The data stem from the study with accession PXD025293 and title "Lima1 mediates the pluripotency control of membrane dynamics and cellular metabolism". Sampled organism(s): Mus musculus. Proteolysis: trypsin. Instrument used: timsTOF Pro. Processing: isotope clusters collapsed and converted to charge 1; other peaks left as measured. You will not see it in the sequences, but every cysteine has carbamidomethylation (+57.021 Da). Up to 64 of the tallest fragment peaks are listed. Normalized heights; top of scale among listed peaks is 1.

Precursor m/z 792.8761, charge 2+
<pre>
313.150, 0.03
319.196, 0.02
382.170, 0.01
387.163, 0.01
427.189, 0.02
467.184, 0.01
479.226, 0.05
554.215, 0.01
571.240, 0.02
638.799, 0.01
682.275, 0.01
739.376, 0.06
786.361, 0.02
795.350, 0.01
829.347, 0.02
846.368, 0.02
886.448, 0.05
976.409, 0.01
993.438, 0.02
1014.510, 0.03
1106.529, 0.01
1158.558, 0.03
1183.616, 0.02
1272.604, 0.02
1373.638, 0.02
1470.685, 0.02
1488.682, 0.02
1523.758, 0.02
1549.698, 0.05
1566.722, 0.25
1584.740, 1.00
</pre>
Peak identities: y3 (319.196), y4 (479.226), y6 (739.376), y7 (886.448), y8 (1014.510), y10 (1158.558), y11 (1272.604), y12 (1373.638), b3 (313.150), b4 (427.189), b6 (571.240), b8 (846.368), b9 (993.438), b10 (1106.529), y13-NH3 (1470.685), b5-NH3 (467.184), b6-NH3 (554.215), b7-NH3 (682.275), b8-NH3 (829.347), b9-NH3 (976.409), precursor (1584.740), NTNG internal (387.163)
Rank 1: PNTNGSQFFICTAK, secure
Chemical formula: C69H105N19O22S; Monoisotopic mass: 1583.7402 Da; Precursor mass error: -1.6 ppm; Matched intensity: 78%; Backbone bonds with an ion: 9 of 13; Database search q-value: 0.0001; Protein match: Peptidyl-prolyl cis-trans isomerase A (Ppia, P17742); Protein's organism: Mus musculus; Specificity: one end was not made by the enzyme; Residues whose order the peaks leave open: P1-N2, G5-S6, T12-K14